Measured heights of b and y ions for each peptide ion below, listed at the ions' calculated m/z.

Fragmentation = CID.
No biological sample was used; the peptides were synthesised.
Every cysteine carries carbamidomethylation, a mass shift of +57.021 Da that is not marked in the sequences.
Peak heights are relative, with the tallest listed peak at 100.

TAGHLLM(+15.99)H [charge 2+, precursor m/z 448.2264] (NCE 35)
416.1962 = 100 (y(3))
362.1840 = 62 (y(6)(2+))
740.3760 = 34 (b(7))
156.0768 = 33 (y(1))
723.3607 = 21 (y(6))
397.7025 = 19 (y(7)(2+))
529.2803 = 17 (y(4))
333.6732 = 16 (y(5)(2+))
367.1725 = 10 (b(4))
480.2565 = 10 (b(5))
593.3406 = 9 (b(6))
173.0921 = 6 (b(2))
303.1122 = 5 (y(2))
666.3392 = 4 (y(5))
230.1135 = 2 (b(3))
370.6916 = 2 (b(7)(2+))

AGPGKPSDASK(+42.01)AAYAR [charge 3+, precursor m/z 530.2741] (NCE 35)
551.2936 = 100 (y(5))
480.2565 = 76 (y(4))
409.2194 = 54 (y(3))
555.2829 = 51 (b(12)(2+))
519.7643 = 48 (b(11)(2+))
590.8015 = 36 (b(13)(2+))
411.2350 = 23 (b(5))
404.7192 = 17 (y(7)(2+))
672.3331 = 17 (b(14)(2+))
361.2032 = 16 (y(6)(2+))
781.3839 = 15 (b(9))
707.8517 = 14 (b(15)(2+))
246.1561 = 13 (y(2))
721.3992 = 13 (y(6))
283.1401 = 10 (b(4))
730.8782 = 9 (y(14)(2+))
868.4159 = 7 (b(10))
434.7116 = 6 (b(10)(2+))
440.2378 = 6 (y(8)(2+))
589.7936 = 6 (y(11)(2+))
391.1956 = 5 (b(9)(2+))
710.3468 = 5 (b(8))
175.1190 = 4 (y(1))
682.3519 = 4 (y(13)(2+))
808.4312 = 4 (y(7))
497.7513 = 3 (y(9)(2+))
508.2878 = 3 (b(6))
541.2673 = 3 (y(10)(2+))
276.1505 = 1 (y(5)(2+))

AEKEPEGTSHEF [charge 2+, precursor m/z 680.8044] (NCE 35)
903.3843 = 100 (y(8))
580.7646 = 50 (y(10)(2+))
458.2245 = 47 (b(4))
598.2650 = 41 (b(11)(2+))
1032.4269 = 14 (y(9))
519.2198 = 10 (y(4))
533.7437 = 9 (b(10)(2+))
329.1819 = 8 (b(3))
620.2675 = 8 (y(5))
1066.4800 = 7 (b(10))
645.2858 = 6 (y(11)(2+))
842.3890 = 6 (b(8))
432.1878 = 4 (y(3))
929.4211 = 4 (b(9))
1160.5219 = 4 (y(10))
201.0870 = 2 (b(2))
295.1288 = 2 (y(2))
555.2773 = 2 (b(5))
741.3414 = 2 (b(7))
806.3315 = 2 (y(7))
516.7171 = 1 (y(9)(2+))

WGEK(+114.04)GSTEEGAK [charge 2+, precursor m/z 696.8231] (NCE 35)
778.3577 = 100 (y(8))
615.2885 = 29 (b(4))
603.7835 = 22 (y(11)(2+))
1020.4956 = 20 (y(9))
575.2728 = 14 (y(10)(2+))
634.3043 = 13 (y(6))
404.2140 = 12 (y(4))
721.3363 = 12 (y(7))
588.2518 = 11 (b(10)(2+))
672.3100 = 10 (b(5))
1246.5334 = 10 (b(11))
275.1714 = 9 (y(3))
510.7515 = 9 (y(9)(2+))
373.1506 = 8 (b(3))
533.2566 = 8 (y(5))
989.4323 = 8 (b(8))
1206.5597 = 8 (y(11))
1118.4749 = 7 (b(9))
860.3897 = 6 (b(7))
623.7704 = 5 (b(11)(2+))
759.3420 = 5 (b(6))
1149.5382 = 4 (y(10))
559.7411 = 3 (b(9)(2+))
244.1080 = 2 (b(2))
361.1718 = 2 (y(7)(2+))
1175.4963 = 2 (b(10))
495.2198 = 1 (b(8)(2+))

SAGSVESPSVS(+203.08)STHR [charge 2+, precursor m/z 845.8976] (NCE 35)
1073.5222 = 100 (y(8))
1160.5542 = 70 (y(9))
790.3690 = 37 (y(5))
1289.5968 = 30 (y(10))
618.2729 = 21 (b(7))
901.4261 = 19 (b(10))
694.8362 = 18 (y(11)(2+))
766.8630 = 14 (y(13)(2+))
531.2409 = 13 (b(6))
802.3577 = 12 (b(9))
413.2256 = 11 (y(3))
312.1779 = 6 (y(2))
500.2576 = 5 (y(4))
645.3021 = 5 (y(10)(2+))
715.3257 = 5 (b(8))
738.3522 = 5 (y(12)(2+))
889.4374 = 5 (y(6))
402.1983 = 4 (b(5))
976.4694 = 4 (y(7))
758.8417 = 3 (b(14)(2+))
1379.6173 = 3 (b(13))
1516.6761 = 3 (b(14))
303.1299 = 2 (b(4))
1388.6652 = 2 (y(11))

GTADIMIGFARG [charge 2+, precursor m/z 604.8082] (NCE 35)
507.2674 = 100 (y(5))
567.2922 = 100 (b(11)(2+))
751.3920 = 67 (y(7))
702.3491 = 61 (b(7))
620.3515 = 50 (y(6))
450.2459 = 39 (y(4))
458.2245 = 33 (b(5))
759.3705 = 22 (b(8))
303.1775 = 17 (y(3))
576.2975 = 17 (y(11)(2+))
589.2650 = 17 (b(6))
906.4390 = 17 (b(9))
864.4760 = 11 (y(8))
977.4761 = 11 (b(10))
232.1404 = 6 (y(2))
345.1405 = 6 (b(4))
432.7416 = 6 (y(8)(2+))
490.2551 = 6 (y(9)(2+))
979.5030 = 6 (y(9))